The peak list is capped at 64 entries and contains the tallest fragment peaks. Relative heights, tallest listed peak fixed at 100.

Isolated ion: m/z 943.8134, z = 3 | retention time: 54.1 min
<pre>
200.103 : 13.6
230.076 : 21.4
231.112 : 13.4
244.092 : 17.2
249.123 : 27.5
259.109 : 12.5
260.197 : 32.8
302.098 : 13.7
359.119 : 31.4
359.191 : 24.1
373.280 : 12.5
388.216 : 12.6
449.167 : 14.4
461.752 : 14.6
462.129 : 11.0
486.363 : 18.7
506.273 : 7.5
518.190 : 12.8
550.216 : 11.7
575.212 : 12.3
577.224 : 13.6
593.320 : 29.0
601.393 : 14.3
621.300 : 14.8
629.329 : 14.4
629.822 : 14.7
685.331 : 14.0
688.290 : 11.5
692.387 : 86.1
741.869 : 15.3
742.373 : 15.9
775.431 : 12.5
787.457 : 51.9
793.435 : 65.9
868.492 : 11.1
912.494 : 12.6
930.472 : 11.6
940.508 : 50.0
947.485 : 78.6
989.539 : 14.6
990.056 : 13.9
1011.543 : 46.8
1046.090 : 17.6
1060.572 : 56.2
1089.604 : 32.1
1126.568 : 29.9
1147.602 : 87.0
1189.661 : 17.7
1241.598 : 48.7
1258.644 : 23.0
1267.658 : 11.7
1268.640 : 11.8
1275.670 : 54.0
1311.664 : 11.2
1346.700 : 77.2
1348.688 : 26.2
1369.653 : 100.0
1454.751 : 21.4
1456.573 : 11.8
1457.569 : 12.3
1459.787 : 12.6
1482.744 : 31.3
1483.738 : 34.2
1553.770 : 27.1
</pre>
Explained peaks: int. AQ at 200.103, int. TF-H2O at 231.112, int. DQ at 244.092, int. TF at 249.123, y2 at 260.197, int. ADD at 302.098, int. DDQ at 359.119, y3 at 373.280, b7-H2O++ at 388.216, int. FADD at 449.167, b8-H2O++ at 461.752, int. C(cam)GED at 462.129, y4 at 486.363, b9++ at 506.273, b5 at 593.320, y5 at 601.393, b11++ at 621.300, y11-H2O++ at 629.329, y11-NH3++ at 629.822, b12++ at 685.331, b6 at 692.387, b13++ at 741.869, b13++ iso1 at 742.373, b7-H2O at 775.431, y7 at 787.457, b7 at 793.435, b8 at 940.508, y8 at 947.485, b9 at 1011.543, y9 at 1060.572, b10 at 1126.568, y10 at 1147.602, b11 at 1241.598, y11-NH3 at 1258.644, y11 at 1275.670, y12 at 1346.700, b12 at 1369.653, a13 at 1454.751, y13 at 1459.787, b13 at 1482.744, b13 iso1 at 1483.738, b14 at 1553.770
Top candidate: RAFAFVTFADDQIAQSLC(cam)GEDLIIK with an M+1 precursor, very likely
PTMs: carbamidomethylation on C18
Theoretical neutral mass: 2827.4215 Da
Explained intensity: 80%
Protein: TAR DNA-binding protein 43 (TARDBP, Q13148)
Protein positions: 227-251
Organism: Homo sapiens
Precursor neutral mass: 2828.418 Da (M+1 peak)
Residues whose order the peaks leave open: R1-F5, G19-E20, I24-K25

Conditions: Species sampled: Homo sapiens. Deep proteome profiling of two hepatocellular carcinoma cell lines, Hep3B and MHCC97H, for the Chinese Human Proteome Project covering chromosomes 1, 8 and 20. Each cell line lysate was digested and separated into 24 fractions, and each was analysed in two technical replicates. The sample: run type: fraction series; strain: MHCC97H; material: cells; health: hepatocellular carcinoma; method: Q Exactive, data-dependent LC-MS/MS; fraction: fraction 14. The fragmentation method was HCD.